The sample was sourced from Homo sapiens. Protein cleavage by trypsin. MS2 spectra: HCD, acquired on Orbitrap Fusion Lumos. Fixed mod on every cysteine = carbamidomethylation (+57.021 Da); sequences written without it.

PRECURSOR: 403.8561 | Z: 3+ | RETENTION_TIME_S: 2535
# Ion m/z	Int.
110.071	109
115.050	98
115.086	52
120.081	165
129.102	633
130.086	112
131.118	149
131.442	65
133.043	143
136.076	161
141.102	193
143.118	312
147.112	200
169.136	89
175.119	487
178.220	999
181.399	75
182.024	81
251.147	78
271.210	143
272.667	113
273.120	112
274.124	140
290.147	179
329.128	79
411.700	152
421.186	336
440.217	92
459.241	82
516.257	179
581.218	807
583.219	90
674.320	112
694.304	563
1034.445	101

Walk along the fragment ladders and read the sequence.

Taking the precursor at m/z 403.8561 with its charge of 3+, we get a neutral mass of 1208.546 Da.

With water plus a proton (19.018) as the starting point, the y ladder from the C-terminus reads:
y1 175.119: +156.101 = R
y2 290.147: +115.028 = D
y3 421.186: +131.039 = M
y4 581.218: +160.032 = C(+57.02)
y5 694.304: +113.086 = L/I
Intact peptide (MH+) less the final y ion: 515.25 = an unresolved gap

With a proton (1.007) as the starting point, the b ladder from the N-terminus reads:
b2 274.124: +273.117 = a gap (could be C(+57.02) + L/I, or S + W, in either order)
b? 516.257: +242.133 = a gap (could be E + L/I, or K + N, in either order)

Partial sequence: <gap 273.117><gap 242.133>LCMDR. L = Leu or Ile.

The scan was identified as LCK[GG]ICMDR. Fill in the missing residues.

273.117 Da is LC[Carbamidomethyl], whose residues add up to 273.115.
242.133 Da is K[GG], whose residues add up to 242.138.
The peptide's calculated mass is 1208.546 Da.

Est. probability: 99%
Ion assignments:
- 581.218: y4
- 694.304: y5
- 175.119: y1
- 421.186: y3
- 516.257: b3
- 290.147: y2
- 133.043: C(cam) immonium
- 274.124: b2
- 273.120: y2-NH3